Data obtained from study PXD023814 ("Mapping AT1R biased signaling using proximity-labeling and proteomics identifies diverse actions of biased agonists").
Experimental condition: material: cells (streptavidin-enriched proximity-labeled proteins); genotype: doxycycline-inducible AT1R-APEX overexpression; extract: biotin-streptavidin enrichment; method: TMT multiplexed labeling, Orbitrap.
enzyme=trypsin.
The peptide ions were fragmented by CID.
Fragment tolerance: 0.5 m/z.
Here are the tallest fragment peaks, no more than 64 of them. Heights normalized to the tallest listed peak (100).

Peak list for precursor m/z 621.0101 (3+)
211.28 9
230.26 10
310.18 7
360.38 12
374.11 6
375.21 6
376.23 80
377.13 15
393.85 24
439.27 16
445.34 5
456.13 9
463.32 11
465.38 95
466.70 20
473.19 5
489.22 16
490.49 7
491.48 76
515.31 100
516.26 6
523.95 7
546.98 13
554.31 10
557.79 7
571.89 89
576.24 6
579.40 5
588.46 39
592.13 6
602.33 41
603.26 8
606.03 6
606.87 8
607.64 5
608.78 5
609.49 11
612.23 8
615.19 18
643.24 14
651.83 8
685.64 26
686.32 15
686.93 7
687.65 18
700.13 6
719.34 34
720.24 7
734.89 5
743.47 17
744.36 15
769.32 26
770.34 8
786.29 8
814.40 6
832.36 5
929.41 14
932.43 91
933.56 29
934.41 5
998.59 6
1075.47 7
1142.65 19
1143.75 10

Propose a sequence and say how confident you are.
(tmt)-QFTYYPLVEDK(tmt)
P(correct): 0.98

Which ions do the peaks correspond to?
376.23 -> y(1), 719.34 -> y(4), 360.38 -> y(4)^2, 832.36 -> y(5), 929.41 -> y(6), 465.38 -> y(6)^2, 546.98 -> y(7)^2, 769.32 -> b(4), 932.43 -> b(5), 466.70 -> b(5)^2, 515.31 -> b(6)^2, 1142.65 -> b(7), 571.89 -> b(7)^2, 686.32 -> b(9)^2, 473.19 -> y(2)-H2O, 602.33 -> y(3)-H2O, 814.40 -> y(5)-H2O, 612.23 -> b(8)-H2O^2, 743.47 -> b(10)^2 or y(10)-H2O^2, 615.19 -> precursor-H2O^3, 377.13 -> y(1) M+1, 720.24 -> y(4) M+1, 770.34 -> b(4) M+1, 933.56 -> b(5) M+1, 1143.75 -> b(7) M+1